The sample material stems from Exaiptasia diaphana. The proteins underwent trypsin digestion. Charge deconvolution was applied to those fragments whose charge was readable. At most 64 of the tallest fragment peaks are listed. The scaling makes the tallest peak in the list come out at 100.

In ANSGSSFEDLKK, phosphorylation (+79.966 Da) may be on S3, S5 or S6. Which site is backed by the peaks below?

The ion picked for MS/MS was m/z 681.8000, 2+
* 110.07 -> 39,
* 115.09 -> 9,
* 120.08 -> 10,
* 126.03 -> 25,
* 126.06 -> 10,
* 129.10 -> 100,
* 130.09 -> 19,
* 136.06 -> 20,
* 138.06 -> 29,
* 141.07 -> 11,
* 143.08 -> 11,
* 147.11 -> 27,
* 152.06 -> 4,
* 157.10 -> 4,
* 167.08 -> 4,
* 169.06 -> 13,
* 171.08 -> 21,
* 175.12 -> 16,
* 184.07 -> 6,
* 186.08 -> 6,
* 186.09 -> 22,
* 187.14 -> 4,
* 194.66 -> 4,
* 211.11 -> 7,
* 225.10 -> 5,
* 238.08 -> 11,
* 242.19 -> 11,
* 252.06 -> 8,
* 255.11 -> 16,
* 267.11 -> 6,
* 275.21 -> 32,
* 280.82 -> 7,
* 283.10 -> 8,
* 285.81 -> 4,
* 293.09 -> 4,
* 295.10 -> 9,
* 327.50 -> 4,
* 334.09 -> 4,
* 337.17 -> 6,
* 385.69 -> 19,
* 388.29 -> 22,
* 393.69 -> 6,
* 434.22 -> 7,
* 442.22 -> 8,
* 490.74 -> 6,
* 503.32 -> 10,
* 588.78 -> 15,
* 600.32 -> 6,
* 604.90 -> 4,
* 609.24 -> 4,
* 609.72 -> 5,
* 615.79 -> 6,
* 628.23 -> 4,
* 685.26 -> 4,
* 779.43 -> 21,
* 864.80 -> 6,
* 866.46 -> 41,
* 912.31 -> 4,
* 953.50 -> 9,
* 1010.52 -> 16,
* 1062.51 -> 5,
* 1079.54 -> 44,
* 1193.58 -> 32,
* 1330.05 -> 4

The site is S3, and the peptide is written ANS[+79.9663]GSSFEDLKK. Checked against y8 at 953.50 and y9 at 1010.52: S3 fits, no fit for S5. There is a fit between y7 at 866.46, y8 at 953.50 and y9 at 1010.52 and S3, and none between y7 at 866.46, y8 at 953.50 and y9 at 1010.52 and S6.

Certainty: very strong
Identified fragments: imm F = 120.08, y1-H2O = 129.10, y1-NH3 = 130.09, y1 = 147.11, b2-NH3 = 169.06, b2 = 186.09, b3-H3PO4 = 255.11, y2 = 275.21, y3 = 388.29, y4 = 503.32, y6 = 779.43, y7 = 866.46, y8 = 953.50, y9 = 1010.52, y10-H3PO4 = 1079.54, y11-H3PO4 = 1193.58